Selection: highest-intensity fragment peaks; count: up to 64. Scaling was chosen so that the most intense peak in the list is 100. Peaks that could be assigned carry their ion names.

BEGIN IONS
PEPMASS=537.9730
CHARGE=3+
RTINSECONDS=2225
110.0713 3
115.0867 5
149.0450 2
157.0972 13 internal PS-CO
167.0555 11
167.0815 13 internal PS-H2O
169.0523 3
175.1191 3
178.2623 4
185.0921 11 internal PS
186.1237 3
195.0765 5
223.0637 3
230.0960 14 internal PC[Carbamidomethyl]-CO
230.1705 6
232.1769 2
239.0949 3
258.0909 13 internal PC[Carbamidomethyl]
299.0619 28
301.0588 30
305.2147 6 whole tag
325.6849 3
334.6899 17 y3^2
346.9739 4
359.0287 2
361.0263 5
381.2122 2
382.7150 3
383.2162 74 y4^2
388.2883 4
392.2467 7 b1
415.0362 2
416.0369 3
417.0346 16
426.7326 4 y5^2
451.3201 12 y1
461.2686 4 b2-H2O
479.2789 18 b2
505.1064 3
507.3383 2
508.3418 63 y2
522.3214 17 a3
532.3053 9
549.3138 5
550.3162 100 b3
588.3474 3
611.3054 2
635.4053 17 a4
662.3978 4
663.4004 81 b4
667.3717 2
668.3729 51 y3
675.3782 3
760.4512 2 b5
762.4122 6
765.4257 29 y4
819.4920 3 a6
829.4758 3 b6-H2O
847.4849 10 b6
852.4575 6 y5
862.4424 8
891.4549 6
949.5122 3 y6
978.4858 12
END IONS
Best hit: [TMTpro]-SSAIPSPC[Carbamidomethyl]GK[TMTpro] - confident, 99%
Error: +1.5 ppm
Intensity explained: 73%
Bonds covered: 9 of 9
Observed mass: 1610.897 Da

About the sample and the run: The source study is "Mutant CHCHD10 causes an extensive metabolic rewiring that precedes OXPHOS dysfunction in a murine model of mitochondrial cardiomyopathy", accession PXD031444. Sample origin: Mus musculus. Sample details: material: heart. Proteins were digested with trypsin. Spectra were acquired by HCD fragmentation; the instrument was Orbitrap Fusion Lumos.